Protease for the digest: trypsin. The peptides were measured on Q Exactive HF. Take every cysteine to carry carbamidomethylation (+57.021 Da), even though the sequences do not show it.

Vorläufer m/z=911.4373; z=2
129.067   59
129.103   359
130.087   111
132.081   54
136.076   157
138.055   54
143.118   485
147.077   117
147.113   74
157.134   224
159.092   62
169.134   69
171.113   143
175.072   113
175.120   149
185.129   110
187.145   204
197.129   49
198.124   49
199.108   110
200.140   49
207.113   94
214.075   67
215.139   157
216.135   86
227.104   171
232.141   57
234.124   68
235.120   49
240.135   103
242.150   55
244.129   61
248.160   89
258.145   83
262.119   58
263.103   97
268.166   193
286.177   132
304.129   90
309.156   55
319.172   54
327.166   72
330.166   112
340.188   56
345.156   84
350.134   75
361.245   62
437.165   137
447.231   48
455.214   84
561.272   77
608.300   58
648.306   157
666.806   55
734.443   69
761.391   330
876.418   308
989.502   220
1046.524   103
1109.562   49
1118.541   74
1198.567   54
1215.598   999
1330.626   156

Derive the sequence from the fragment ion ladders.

The precursor, m/z 911.4373 with charge state 2+, has neutral mass 1820.860 Da.

y series (read from the C-terminus; start 19.018, water plus a proton):
y1 175.120: +156.102 = R
y2 232.141: +57.021 = G
y3 319.172: +87.031 = S
y4 447.231: +128.059 = Q
y5 561.272: +114.041 = N
y6 648.306: +87.034 = S
y7 761.391: +113.085 = L/I
y8 876.418: +115.027 = D
y9 989.502: +113.084 = L/I
y10 1118.541: +129.039 = E
y11 1215.598: +97.057 = P
y12 1330.626: +115.028 = D
From the last y ion to the intact peptide (MH+): 491.24 = a gap, left open

The b-ion series, read from the N-terminus, with a start of 1.007 (one proton):
b2 171.113: +170.106 = possibly A + V, or G + L/I
b3 258.145: +87.032 = S

Across the two ladders, b 258.145 to the complement of y 1330.626: 234.10 = possibly A + Y, or F + S, or H + P

That gives [170.106]S[234.10]DPELDLSNQSGR; these steps do not settle the rest. Any L could be I.

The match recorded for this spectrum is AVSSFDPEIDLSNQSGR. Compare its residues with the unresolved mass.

Gap 170.106 -> AV (170.106)
Gap 234.10 -> SF (234.100)
Calculated mass 1820.854 Da; observed 1820.860 Da.

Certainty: almost certain
Peak assignments:
mz,ion
143.118,a2
147.077,int. SS-CO
171.113,b2
175.072,int. SS
175.120,y1
199.108,int. PE-CO
227.104,int. PE
232.141,y2
240.135,b3-H2O
258.145,b3
263.103,int. FD
319.172,y3
327.166,b4-H2O
340.188,int. PEI
350.134,int. SFD
437.165,int. SSFD
447.231,y4
455.214,int. DPEI
561.272,y5
608.300,y11^2
648.306,y6
761.391,y7
876.418,y8
989.502,y9
1118.541,y10
1198.567,y11-NH3
1215.598,y11
1330.626,y12